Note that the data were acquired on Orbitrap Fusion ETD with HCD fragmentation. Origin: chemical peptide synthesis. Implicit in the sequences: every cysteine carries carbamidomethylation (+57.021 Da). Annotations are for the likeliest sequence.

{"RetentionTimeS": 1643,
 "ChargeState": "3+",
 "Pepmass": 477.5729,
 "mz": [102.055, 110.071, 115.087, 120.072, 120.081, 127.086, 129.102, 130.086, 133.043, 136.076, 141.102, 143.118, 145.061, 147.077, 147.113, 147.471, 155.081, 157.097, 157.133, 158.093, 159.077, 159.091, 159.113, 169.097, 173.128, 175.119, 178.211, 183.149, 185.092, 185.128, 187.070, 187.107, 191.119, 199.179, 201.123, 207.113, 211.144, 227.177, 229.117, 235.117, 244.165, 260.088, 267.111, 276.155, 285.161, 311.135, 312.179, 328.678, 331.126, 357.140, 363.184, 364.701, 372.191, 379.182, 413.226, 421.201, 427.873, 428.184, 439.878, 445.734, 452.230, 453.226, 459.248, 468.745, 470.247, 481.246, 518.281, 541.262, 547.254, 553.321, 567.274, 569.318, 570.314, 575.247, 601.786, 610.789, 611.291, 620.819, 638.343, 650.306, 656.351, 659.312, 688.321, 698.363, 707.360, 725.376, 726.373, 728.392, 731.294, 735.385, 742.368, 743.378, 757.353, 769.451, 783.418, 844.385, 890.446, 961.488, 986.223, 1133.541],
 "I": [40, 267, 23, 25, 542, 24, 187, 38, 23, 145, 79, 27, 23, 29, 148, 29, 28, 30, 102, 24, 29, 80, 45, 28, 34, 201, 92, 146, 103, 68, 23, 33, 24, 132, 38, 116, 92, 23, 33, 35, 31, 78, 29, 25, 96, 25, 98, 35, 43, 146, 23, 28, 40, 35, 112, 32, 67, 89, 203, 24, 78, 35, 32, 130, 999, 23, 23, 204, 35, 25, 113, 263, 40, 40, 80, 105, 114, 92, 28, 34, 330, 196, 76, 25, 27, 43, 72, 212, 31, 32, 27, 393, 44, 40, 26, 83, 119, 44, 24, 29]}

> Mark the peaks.
y1 at 175.119, y2 at 312.179, y3 at 413.226, y3++ at 207.113, y4 at 470.247, y5 at 569.318, y5++ at 285.161, y6 at 656.351, y6++ at 328.678, y7 at 743.378, y7++ at 372.191, y8 at 890.446, y8++ at 445.734, y9++ at 481.246, y11 at 1133.541, y11++ at 567.274, y12++ at 610.789, y13++ at 659.312, y13+++ at 439.878, b2 at 211.144, b6 at 541.262, b7 at 688.321, y1-NH3 at 158.093, y4-H2O at 452.230, y4-NH3 at 453.226, y5-H2O++ at 276.155, y6-H2O at 638.343, y7-H2O at 725.376, y7-H2O++ at 363.184, y12-H2O++ at 601.786, y13-H2O++ at 650.306, b8-H2O at 757.353, b9-H2O at 844.385, a2 at 183.149, int. VG-CO at 129.102, int. SG at 145.061, int. VG at 157.097, int. GT at 159.077, int. SV-CO at 159.113, int. SV-H2O at 169.097, int. PS at 185.092, int. DA at 187.070, int. SV at 187.107, int. SGD at 260.088, int. SGDA at 331.126, int. PSGD at 357.140, int. PSGDA at 428.184, int. PSGDAF at 575.247, imm H at 110.071, imm F at 120.081, y5 13C at 570.314, y12++ 13C at 611.291

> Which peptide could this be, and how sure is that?
LPSGDAFSSVGTHR - confident